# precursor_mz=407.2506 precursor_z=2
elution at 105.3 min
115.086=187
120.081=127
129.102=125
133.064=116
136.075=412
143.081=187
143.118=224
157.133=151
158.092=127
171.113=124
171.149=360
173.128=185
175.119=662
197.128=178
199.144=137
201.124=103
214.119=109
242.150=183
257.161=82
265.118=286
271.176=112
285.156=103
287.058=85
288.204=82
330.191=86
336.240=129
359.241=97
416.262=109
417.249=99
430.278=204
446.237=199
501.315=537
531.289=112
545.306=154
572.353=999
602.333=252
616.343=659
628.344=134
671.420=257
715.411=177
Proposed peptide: AAVAAAAIR
Certainty: firm
Formula: C35H64N12O10
Theoretical neutral mass: 812.4868 Da
Cleavages seen: 7 of 8
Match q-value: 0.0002
From protein: 23S rRNA-specific endonuclease VapC20 (vapC20, P95004)
Protein positions: 56-64
Organism: Mycobacterium tuberculosis
Ion assignments: 115.086 [a2], 143.081 [b2], 143.118 [internal AV-28], 158.092 [y1-17], 171.113 [internal AV], 175.119 [y1], 214.119 [internal AAA], 242.150 [b3], 271.176 [y2-17], 285.156 [internal AAAA], 288.204 [y2], 359.241 [y3], 430.278 [y4], 501.315 [y5], 572.353 [y6], 671.420 [y7]

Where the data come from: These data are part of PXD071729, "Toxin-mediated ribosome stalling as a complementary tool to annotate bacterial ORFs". This one is from Mycobacterium tuberculosis H37Rv. enzyme=trypsin. Instrument: Orbitrap Eclipse.